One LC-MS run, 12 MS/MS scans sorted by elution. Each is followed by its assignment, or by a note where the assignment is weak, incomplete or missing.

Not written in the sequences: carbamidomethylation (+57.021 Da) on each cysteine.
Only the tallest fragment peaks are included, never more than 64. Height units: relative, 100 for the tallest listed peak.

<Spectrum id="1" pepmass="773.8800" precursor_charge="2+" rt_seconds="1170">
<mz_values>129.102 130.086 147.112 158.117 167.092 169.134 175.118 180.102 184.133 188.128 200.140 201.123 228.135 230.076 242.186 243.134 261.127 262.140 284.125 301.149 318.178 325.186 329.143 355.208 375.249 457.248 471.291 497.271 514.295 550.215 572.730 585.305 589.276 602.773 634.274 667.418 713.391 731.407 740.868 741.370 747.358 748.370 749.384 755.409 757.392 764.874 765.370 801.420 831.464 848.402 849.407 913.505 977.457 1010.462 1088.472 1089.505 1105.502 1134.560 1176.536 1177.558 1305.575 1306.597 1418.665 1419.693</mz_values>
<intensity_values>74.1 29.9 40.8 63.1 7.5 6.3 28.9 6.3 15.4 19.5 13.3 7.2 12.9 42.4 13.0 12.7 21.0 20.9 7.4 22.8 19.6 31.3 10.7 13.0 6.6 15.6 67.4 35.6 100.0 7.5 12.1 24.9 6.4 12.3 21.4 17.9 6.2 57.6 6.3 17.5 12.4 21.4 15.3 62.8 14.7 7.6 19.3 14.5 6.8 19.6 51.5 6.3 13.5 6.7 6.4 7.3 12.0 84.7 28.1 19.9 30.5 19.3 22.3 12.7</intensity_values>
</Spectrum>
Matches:
1. KLEAQETLNEEDK: almost certain
PTMs: none | Protein's organism: Homo sapiens | Order not fixed by the main ion series: N9-E11
Labelled peaks: 129.102 is y1-H2O+, 147.112 is y1+, 1305.575 is y11+, 130.086 is y1-NH3+, 1176.536 is y10+, 1418.665 is y12+, 634.274 is y5+, 262.140 is y2+, 848.402 is y7+, 765.370 is precursor-NH3++, 457.248 is b8++, 977.457 is y8+, 242.186 is b2+, 747.358 is y6+, 1105.502 is y9+, 329.143 is EAQ internal, 764.874 is precursor-H2O++, 1088.472 is y9-NH3+, 913.505 is b8+

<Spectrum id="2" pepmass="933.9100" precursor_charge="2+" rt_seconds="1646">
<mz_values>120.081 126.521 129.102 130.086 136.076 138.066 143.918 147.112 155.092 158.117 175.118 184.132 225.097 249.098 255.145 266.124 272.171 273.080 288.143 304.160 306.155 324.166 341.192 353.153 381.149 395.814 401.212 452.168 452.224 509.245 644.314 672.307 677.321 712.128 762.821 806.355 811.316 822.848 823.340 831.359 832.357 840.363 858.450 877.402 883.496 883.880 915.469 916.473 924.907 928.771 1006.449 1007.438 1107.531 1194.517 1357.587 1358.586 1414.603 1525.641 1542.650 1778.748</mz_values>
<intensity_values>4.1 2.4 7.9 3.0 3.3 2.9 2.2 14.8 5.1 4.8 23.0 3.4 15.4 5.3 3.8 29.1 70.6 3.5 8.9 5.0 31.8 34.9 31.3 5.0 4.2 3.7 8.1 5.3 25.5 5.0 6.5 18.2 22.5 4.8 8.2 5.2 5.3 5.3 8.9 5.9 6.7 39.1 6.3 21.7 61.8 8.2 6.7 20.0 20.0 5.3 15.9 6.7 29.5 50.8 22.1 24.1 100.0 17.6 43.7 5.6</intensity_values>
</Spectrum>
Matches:
1. VSHQGYSTEAEFEEPR with an M+1 precursor: highly likely
PTMs: none | Protein's organism: Homo sapiens | Order not fixed by the main ion series: S7-T8, F12-E13
Labelled peaks: 1414.603 is y12+, 272.171 is y2+, 1194.517 is y10+, 1542.650 is y13+, 840.363 is y14++, 324.166 is b3+, 306.155 is b3-H2O+, 266.124 is HQ internal, 452.224 is b4+, 1358.586 is y11+ M+1, 175.118 is y1+, 677.321 is y5+, 1357.587 is y11+, 877.402 is y7+, 924.907 is precursor-NH3++, 672.307 is b6+, 1525.641 is y13-NH3+, 1006.449 is y8+, 225.097 is SH internal, 762.821 is y13-H2O++, 883.880 is y15++, 401.212 is y3+, 644.314 is a6+, 831.359 is y14-H2O++, 806.355 is y6+, 509.245 is b5+, 353.153 is SHQ internal, 120.081 is F immonium, 255.145 is y2-NH3+, 136.076 is Y immonium

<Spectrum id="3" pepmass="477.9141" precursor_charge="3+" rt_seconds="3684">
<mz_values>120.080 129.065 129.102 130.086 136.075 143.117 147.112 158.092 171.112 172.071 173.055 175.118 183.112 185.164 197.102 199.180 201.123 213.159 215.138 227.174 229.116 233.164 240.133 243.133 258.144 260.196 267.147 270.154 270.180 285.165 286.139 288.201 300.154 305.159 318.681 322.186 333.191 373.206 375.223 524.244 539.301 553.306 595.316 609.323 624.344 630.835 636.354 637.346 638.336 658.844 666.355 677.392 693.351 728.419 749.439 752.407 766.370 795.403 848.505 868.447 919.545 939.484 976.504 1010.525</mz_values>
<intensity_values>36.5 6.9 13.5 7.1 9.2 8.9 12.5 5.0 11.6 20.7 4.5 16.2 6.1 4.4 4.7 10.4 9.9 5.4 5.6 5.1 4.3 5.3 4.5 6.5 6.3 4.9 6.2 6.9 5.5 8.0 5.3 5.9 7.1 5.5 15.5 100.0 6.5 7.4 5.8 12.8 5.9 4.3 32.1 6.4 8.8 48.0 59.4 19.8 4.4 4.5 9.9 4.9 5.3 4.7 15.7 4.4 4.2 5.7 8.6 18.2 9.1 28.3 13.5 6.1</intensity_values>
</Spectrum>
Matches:
1. (carb)-GAAGRPLELSDFR: almost certain
PTMs: carbamylation on the N-terminus | Protein's organism: Homo sapiens | Order not fixed by the main ion series: G4-R5, P6-L7, S10-D11
Labelled peaks: 322.186 is y2+, 630.835 is y11++, 120.080 is F immonium, 595.316 is y10++, 172.071 is b2+, 175.118 is y1+, 976.504 is y8+, 524.244 is y4+, 201.123 is LS internal, 666.355 is y12++, 285.165 is AGR internal, 129.065 is AG internal, 243.133 is LE internal, 183.112 is LS-H2O internal, 795.403 is b8+, 215.138 is LE-CO internal, 305.159 is y2-NH3+, 158.092 is y1-NH3+, 766.370 is y6+

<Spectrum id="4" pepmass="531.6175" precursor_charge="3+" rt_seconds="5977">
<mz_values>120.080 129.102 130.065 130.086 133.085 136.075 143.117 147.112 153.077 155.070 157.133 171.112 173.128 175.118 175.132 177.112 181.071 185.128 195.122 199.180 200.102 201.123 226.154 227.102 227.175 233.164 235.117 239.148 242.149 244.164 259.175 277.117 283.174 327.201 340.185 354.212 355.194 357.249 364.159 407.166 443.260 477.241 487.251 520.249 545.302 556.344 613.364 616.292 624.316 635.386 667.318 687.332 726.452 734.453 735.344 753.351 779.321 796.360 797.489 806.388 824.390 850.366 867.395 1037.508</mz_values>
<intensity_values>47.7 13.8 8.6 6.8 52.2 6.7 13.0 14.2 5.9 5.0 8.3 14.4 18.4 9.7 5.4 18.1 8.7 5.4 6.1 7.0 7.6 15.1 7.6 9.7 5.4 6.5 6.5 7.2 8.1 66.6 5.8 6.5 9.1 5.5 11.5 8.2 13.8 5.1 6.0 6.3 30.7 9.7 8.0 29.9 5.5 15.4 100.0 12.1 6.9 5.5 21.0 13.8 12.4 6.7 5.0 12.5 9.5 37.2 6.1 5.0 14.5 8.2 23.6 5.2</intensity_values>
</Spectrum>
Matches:
1. (carb)-HPELFEALGIAQPK: almost certain
PTMs: carbamylation on the N-terminus | Protein's organism: Homo sapiens | Order not fixed by the main ion series: P2-E3, A11-Q12
Labelled peaks: 613.364 is y6+, 244.164 is y2+, 120.080 is F immonium, 796.360 is b6+, 443.260 is y4+, 520.249 is b4+, 867.395 is b7+, 667.318 is b5+, 556.344 is y5+, 171.112 is LG internal, 147.112 is y1+, 687.332 is PELFEA internal, 129.102 is y1-H2O+, 355.194 is y3-NH3+, 143.117 is LG-CO internal, 726.452 is y7+, 616.292 is PELFE internal, 340.185 is PEL internal, 227.102 is PE internal, 181.071 is b1+, 157.133 is AL-CO internal, 354.212 is y3-H2O+, 242.149 is ALG internal, 487.251 is PELF internal, 200.102 is AQ internal, 226.154 is y2-H2O+, 130.086 is y1-NH3+, 277.117 is FE internal, 407.166 is b3+, 797.489 is y8+, 153.077 is a1+, 185.128 is AL internal, 1037.508 is b9+

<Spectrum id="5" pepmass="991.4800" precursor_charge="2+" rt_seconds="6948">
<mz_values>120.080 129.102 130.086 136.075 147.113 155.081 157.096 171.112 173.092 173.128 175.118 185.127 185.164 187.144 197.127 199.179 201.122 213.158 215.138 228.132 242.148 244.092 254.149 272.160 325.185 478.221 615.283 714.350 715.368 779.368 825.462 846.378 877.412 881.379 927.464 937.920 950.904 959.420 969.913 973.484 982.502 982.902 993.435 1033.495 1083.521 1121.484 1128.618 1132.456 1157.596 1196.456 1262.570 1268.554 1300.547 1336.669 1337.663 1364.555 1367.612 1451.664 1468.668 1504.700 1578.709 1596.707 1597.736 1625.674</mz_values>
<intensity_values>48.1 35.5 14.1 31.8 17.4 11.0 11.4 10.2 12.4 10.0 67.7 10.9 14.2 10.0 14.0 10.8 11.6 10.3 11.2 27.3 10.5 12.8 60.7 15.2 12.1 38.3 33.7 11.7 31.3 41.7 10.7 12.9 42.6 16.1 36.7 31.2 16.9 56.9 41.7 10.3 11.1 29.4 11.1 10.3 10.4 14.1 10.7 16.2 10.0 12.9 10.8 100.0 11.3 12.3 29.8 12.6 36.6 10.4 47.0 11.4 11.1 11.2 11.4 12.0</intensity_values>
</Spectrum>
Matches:
1. ATVLQTVFEDYVHSSER with an M+1 precursor: highly likely
PTMs: none | Protein's organism: Homo sapiens | Order not fixed by the main ion series: A1-T2, L4-Q5, E9-D10, S14-E16
Labelled peaks: 1268.554 is y10+, 175.118 is y1+, 254.149 is b3-H2O+, 120.080 is F immonium, 1468.668 is y12+, 877.412 is y7+, 478.221 is y4+, 1367.612 is y11+, 615.283 is y5+, 136.075 is Y immonium, 272.160 is b3+, 185.164 is VL-CO internal, 1121.484 is y9+, 173.092 is b2+, 714.350 is y6+, 201.122 is TV internal, 1578.709 is y13-H2O+, 155.081 is b2-H2O+, 242.148 is LQ internal, 213.158 is VL internal, 173.128 is TV-CO internal

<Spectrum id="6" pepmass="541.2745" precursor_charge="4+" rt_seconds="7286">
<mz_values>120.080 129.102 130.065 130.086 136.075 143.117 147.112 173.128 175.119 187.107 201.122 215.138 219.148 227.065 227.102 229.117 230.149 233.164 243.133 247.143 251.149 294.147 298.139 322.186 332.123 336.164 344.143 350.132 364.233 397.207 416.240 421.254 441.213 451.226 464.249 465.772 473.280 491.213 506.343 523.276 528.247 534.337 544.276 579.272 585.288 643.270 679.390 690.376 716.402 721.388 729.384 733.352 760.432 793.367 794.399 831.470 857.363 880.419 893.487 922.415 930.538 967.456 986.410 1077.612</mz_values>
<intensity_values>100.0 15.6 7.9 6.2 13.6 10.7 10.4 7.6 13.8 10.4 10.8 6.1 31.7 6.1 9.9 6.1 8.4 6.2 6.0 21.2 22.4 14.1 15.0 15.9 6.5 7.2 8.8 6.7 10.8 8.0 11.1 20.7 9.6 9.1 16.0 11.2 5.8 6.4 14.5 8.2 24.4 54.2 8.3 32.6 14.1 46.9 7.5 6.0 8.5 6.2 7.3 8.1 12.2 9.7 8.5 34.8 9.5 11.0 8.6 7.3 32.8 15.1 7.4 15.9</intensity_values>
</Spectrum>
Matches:
1. LHLGIPEAVFVEDVDSFM(ox)K: almost certain
PTMs: oxidation on M18 | Protein's organism: Homo sapiens | Order not fixed by the main ion series: L1-H2, P6-E7, D13-V14
Labelled peaks: 120.080 is F immonium, 534.337 is b5+, 643.270 is y5+, 831.470 is b8+, 930.538 is b9+, 579.272 is y5-CH4SO+, 219.148 is VF-CO internal, 528.247 is y4+, 251.149 is b2+, 247.143 is VF internal, 421.254 is b4+, 464.249 is y4-CH4SO+, 1077.612 is b10+, 129.102 is y1-H2O+, 298.139 is PEA internal, 506.343 is a5+, 294.147 is y2+, 760.432 is b7+, 465.772 is b9++, 416.240 is b8++, 364.233 is b3+, 201.122 is VE-CO internal, 147.112 is y1+, 227.102 is PE internal, 793.367 is y7-CH4SO+, 441.213 is y3+, 857.363 is y7+, 344.143 is VED internal, 230.149 is y2-CH4SO+, 544.276 is PEAVF internal, 397.207 is GIPE internal, 986.410 is y8+, 922.415 is y8-CH4SO+, 350.132 is DSF internal, 332.123 is DSF-H2O internal, 491.213 is FVED internal, 130.086 is y1-NH3+, 229.117 is VE internal

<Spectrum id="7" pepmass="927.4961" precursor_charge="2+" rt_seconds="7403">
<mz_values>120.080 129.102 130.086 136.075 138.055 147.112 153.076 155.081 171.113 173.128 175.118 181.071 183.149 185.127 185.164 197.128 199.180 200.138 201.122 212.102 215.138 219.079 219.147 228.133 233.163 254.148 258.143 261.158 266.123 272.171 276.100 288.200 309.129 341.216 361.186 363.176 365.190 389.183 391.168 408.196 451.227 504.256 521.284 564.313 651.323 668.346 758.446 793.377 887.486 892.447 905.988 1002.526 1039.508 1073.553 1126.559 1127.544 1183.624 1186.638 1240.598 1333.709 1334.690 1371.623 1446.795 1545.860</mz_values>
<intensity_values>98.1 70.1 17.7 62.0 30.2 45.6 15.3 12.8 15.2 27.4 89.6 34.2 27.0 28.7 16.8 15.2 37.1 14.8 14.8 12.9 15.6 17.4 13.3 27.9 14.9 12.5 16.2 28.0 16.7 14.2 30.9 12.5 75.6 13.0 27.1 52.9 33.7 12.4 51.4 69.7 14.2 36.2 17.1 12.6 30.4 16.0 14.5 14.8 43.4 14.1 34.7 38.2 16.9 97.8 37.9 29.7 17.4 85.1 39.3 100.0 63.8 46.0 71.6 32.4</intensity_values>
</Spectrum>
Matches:
1. (carb)-HQVLFIADEIQTGLAR: almost certain
PTMs: carbamylation on the N-terminus | Protein's organism: Homo sapiens | Order not fixed by the main ion series: I10-A15
Labelled peaks: 1333.709 is y12+, 120.080 is F immonium, 1073.553 is y10+, 175.118 is y1+, 1186.638 is y11+, 309.129 is b2+, 1446.795 is y13+, 408.196 is b3+, 391.168 is b3-NH3+, 887.486 is y8+, 1002.526 is y9+, 504.256 is b4-NH3+, 181.071 is b1+, 1545.860 is y14+, 651.323 is b5-NH3+, 185.127 is IA internal, 261.158 is LF internal, 228.133 is QV internal, 521.284 is b4+, 668.346 is b5+, 153.076 is a1+, 171.113 is GL internal, 233.163 is LF-CO internal, 200.138 is QV-CO internal, 758.446 is y7+, 341.216 is QVL internal

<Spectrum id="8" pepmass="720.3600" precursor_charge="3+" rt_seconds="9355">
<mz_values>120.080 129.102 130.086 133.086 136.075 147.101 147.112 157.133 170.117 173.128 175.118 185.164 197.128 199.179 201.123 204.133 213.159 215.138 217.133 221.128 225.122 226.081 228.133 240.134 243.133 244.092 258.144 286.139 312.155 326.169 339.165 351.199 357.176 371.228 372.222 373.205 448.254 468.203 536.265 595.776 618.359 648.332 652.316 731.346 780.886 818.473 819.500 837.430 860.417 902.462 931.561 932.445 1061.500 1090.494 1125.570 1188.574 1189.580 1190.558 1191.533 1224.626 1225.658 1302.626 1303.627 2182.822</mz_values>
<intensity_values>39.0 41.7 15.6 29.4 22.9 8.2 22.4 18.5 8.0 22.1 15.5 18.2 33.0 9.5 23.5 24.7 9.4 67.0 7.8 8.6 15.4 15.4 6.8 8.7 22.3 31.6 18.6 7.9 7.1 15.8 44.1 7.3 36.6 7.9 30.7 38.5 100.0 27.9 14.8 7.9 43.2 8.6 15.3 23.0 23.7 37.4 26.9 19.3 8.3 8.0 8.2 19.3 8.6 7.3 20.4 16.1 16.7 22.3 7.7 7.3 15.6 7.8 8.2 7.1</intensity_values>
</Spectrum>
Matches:
1. ELNELVSAIEEHFFQPQ(deam)K: more likely than not
2. ELNELVSAIEEHFFQ(deam)PQK: less likely
Protein's organism: Homo sapiens
Labelled peaks, taking the likeliest candidate: 215.138 is a2+, 339.165 is b3-H2O+, 129.102 is y1-H2O+, 120.080 is F immonium, 373.205 is y3+, 357.176 is b3+, 468.203 is b4-H2O+, 780.886 is y13++, 731.346 is y12++, 147.112 is y1+, 243.133 is b2+, 837.430 is y14++, 258.144 is y2-H2O+, 130.086 is y1-NH3+, 225.122 is b2-H2O+, 652.316 is y10++, 648.332 is y5+, 1061.500 is y8+, 1303.627 is y10+, 371.228 is LVSA internal, 595.776 is y9++

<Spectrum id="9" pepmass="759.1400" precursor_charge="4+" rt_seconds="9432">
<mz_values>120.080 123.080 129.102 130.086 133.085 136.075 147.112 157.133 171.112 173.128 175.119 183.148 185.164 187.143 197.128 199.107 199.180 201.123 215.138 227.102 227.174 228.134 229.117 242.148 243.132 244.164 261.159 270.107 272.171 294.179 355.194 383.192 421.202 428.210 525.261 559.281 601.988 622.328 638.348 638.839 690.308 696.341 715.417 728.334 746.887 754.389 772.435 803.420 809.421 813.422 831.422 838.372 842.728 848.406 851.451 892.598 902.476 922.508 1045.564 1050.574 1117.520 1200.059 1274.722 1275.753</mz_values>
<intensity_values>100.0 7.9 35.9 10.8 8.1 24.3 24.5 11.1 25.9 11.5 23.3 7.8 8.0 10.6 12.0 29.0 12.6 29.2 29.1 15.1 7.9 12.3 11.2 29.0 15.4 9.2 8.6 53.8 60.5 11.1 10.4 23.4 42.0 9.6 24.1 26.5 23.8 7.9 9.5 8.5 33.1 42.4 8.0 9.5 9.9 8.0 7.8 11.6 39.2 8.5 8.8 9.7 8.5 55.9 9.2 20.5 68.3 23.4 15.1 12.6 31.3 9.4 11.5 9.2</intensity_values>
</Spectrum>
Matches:
1. TPTQPPPEPGDLPTIEEALQIIHSAEPR: almost certain
PTMs: none | Protein's organism: Homo sapiens | Order not fixed by the main ion series: T1-P2, T3-Q4, P7-E8, P9-D11, P13-T14, E16-L19, S24-E26
Labelled peaks: 902.476 is y16++, 272.171 is y2+, 848.406 is b8+, 270.107 is PGD internal, 696.341 is y6+, 809.421 is y7+, 1117.520 is b11+, 201.123 is DL-CO internal, 215.138 is TI internal, 199.107 is b2+, 242.148 is LQ internal, 559.281 is y5+, 171.112 is a2+, 525.261 is b5+, 601.988 is y16+++, 383.192 is PGDL internal, 922.508 is y8+, 175.119 is y1+, 243.132 is IE internal, 227.102 is PE internal, 1050.574 is y9+, 199.180 is II-CO internal, 197.128 is TI-H2O internal, 803.420 is y14++, 229.117 is DL internal, 187.143 is TI-CO internal, 746.887 is y13++, 428.210 is b4+, 622.328 is b6+, 227.174 is II internal

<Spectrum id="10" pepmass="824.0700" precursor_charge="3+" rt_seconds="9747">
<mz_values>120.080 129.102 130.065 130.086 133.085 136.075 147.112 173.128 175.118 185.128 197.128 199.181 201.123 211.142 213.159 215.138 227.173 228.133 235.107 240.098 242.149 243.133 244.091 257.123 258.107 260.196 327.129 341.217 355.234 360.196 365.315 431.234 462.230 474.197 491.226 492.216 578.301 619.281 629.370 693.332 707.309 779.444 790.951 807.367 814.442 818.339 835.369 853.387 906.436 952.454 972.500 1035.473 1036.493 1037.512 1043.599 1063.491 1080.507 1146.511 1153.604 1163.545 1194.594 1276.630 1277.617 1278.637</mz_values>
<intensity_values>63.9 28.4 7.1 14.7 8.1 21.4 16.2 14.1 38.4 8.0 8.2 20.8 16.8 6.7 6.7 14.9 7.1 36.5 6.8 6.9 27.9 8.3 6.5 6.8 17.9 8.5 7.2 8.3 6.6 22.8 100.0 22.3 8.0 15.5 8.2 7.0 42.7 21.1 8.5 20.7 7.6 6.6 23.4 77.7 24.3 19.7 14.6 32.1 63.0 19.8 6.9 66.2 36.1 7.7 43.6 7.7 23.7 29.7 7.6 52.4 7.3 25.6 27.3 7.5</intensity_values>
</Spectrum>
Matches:
1. FSQQQSFVQILQEVNDFAGQR with an M+1 precursor: highly likely
2. FSQQQSFVQ(deam)ILQEVNDFAGQR: less likely
PTMs: none | Protein's organism: Homo sapiens | Order not fixed by the main ion series: F1-S2, S6-F7, G19-Q20
Labelled peaks, taking the likeliest candidate: 807.367 is y7+, 1035.473 is y9+, 120.080 is F immonium, 906.436 is y8+, 1163.545 is y10+, 578.301 is y5+, 175.118 is y1+, 228.133 is VQ internal, 853.387 is b7+, 1146.511 is y10-NH3+, 242.149 is QI internal, 1276.630 is y11+, 1080.507 is b9+, 360.196 is y3+, 431.234 is y4+, 619.281 is b5+, 199.181 is IL-CO internal, 693.332 is y6+, 952.454 is b8+, 258.107 is QE internal, 474.197 is b4-NH3+, 835.369 is b7-H2O+, 341.217 is VQI internal, 491.226 is b4+, 462.230 is QSFV internal, 1063.491 is b9-NH3+, 227.173 is IL internal, 240.098 is QE-H2O internal, 257.123 is QQ internal, 235.107 is b2+, 355.234 is QIL internal

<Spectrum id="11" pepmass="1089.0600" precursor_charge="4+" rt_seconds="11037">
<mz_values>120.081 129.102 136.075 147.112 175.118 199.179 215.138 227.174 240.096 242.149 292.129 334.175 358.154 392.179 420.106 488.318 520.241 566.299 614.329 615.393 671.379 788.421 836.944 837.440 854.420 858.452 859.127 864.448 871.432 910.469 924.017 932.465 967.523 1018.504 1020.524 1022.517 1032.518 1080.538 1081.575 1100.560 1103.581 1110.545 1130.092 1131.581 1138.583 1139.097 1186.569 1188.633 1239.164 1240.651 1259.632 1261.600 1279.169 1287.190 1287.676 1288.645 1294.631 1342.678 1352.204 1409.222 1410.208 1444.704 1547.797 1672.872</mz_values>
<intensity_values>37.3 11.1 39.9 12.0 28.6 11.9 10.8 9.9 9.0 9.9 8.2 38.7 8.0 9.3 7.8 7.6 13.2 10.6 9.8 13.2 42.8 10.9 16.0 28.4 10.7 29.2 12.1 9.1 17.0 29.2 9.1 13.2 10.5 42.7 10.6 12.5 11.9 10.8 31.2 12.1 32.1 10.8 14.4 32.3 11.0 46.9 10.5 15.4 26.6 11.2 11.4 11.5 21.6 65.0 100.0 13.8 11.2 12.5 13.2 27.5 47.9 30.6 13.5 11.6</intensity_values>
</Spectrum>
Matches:
1. LLQQMEQFIQYLDEPTVN(deam)TQIFPHVVHGFLDTNPAIR: more likely than not
2. LLQQMEQFIQYLDEPTVNTQIFPHVVHGFLDTNPAIR with an M+1 precursor: less likely
Protein's organism: Homo sapiens
Labelled peaks, taking the likeliest candidate: 1287.676 is y23++, 1139.097 is y20++, 671.379 is y6+, 1018.504 is b8+, 136.075 is Y immonium, 120.081 is F immonium, 1131.581 is b9+, 1103.581 is y10+, 1081.575 is y19++, 910.469 is y16++, 175.118 is y1+, 837.440 is y15++ M+1, 1239.164 is y22++, 1279.169 is y23-NH3++, 871.432 is b7+, 836.944 is y15++, 1188.633 is y21++, 1130.092 is y20-H2O++, 1547.797 is y27++, 1352.204 is y24++, 520.241 is QYLD internal, 1032.518 is y35++++, 199.179 is a2+, 1672.872 is y15+, 1259.632 is b10+, 1240.651 is y11+, 788.421 is y14++, 854.420 is b7-NH3+, 227.174 is b2+, 242.149 is LQ internal, 614.329 is b5+, 392.179 is YLD internal, 292.129 is QY internal

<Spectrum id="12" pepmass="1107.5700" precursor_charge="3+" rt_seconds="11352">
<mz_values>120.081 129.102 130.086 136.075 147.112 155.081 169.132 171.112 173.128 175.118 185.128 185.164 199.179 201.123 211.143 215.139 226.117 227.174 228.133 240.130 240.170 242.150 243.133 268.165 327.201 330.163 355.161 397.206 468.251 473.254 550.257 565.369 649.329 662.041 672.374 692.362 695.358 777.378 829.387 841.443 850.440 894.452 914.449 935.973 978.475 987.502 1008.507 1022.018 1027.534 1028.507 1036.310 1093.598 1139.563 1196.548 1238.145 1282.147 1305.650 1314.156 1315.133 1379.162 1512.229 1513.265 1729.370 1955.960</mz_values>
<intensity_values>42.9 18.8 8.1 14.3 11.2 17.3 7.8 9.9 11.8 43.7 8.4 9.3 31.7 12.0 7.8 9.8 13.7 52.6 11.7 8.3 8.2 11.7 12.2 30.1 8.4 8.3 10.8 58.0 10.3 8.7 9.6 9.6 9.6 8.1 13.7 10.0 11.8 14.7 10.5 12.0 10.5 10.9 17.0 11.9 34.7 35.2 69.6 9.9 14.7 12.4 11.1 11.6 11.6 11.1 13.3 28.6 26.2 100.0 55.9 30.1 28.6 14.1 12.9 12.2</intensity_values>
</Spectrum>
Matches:
1. ILAPGIEPFSLQVSPQEMVQEIHQVLM(ox)DR: highly likely
PTMs: oxidation on M27 | Protein's organism: Homo sapiens | Order not fixed by the main ion series: P4-I6, P8-V13, S14-M18, V19-E21, L26-D28
Labelled peaks: 1314.156 is y22++, 1008.507 is y26+++, 397.206 is PGIE internal, 227.174 is b2+, 175.118 is y1+, 120.081 is F immonium, 978.475 is y16++, 199.179 is a2+, 268.165 is PGI internal, 1282.147 is y22-CH4SO++, 1512.229 is y26++, 1305.650 is y22-NH3++, 914.449 is y7+, 777.378 is y6+, 1027.534 is y8+, 226.117 is APG internal, 672.374 is PFSLQV internal, 1955.960 is y16+, 1139.563 is y9-NH3+, 355.161 is PQE internal, 692.362 is y11++, 565.369 is b6+, 649.329 is y5+, 550.257 is y4+

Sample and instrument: Sample from Homo sapiens. Conditions of this sample: run type: fraction series; strain: HEK293; material: cells; dose: 1 mg peptide; fraction: 02. Proteins were proteolysed with trypsin. Fragmentation | HCD.